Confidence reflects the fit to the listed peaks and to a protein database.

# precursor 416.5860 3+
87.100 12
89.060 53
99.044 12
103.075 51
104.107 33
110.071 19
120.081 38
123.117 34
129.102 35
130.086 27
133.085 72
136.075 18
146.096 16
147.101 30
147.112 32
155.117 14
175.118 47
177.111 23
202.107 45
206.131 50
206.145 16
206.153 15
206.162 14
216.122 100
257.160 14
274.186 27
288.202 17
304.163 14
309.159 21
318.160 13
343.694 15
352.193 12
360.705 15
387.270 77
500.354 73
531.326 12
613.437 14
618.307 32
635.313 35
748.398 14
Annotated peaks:
- 175.118: y1+
- 274.186: y2+
- 387.270: y3+
- 500.354: y4+
- 613.437: y5+
- 635.313: b5+
- 318.160: b5++
- 748.398: b6+
- 257.160: y2-NH3+
- 110.071: imm H
Top hit: (+26)-HKDIDILIVR (moderate)
Observed mass: 1246.736 Da

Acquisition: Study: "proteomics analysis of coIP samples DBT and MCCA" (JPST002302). Sample species: Mus musculus. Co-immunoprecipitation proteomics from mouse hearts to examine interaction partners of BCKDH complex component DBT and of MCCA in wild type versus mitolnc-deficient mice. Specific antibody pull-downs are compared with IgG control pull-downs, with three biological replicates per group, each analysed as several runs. Protease: trypsin. The peptide ions were fragmented by HCD; the mass spectrometer was Q Exactive.